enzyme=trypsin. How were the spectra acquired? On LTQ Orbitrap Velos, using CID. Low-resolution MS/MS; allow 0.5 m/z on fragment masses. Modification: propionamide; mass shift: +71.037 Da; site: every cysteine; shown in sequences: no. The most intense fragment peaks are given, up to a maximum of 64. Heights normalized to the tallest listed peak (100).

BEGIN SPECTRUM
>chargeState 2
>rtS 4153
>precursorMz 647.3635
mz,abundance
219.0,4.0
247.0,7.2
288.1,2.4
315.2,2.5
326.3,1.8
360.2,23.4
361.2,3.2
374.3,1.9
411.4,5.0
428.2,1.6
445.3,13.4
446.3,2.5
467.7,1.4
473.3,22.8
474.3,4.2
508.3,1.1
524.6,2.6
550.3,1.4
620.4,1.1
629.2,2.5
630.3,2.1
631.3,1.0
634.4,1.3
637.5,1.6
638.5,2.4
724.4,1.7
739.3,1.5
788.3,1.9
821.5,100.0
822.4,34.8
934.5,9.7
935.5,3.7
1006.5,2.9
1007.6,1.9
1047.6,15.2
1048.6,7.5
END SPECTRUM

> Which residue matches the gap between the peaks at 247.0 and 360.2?
The gap comes to 113.2. The residue that fits is leucine or isoleucine (L/I), residue mass 113.1.

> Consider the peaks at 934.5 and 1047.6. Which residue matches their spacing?
The separation is 113.1, consistent with leucine or isoleucine (L/I) at residue mass 113.1.

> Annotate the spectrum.
821.5 → y7
822.4 → y7 M+1
360.2 → b3
473.3 → b4
1047.6 → y9
445.3 → a4
934.5 → y8
1048.6 → y9 M+1
247.0 → b2
411.4 → y7^2
474.3 → b4 M+1
219.0 → a2
935.5 → y8 M+1
361.2 → b3 M+1
1006.5 → b9
638.5 → precursor-18^2
288.1 → y2
1007.6 → b9 M+1
550.3 → y4

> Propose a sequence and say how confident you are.
FVLLPSSFDIR [0.99]

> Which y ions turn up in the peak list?
y2, y4, y7, y8 and y9.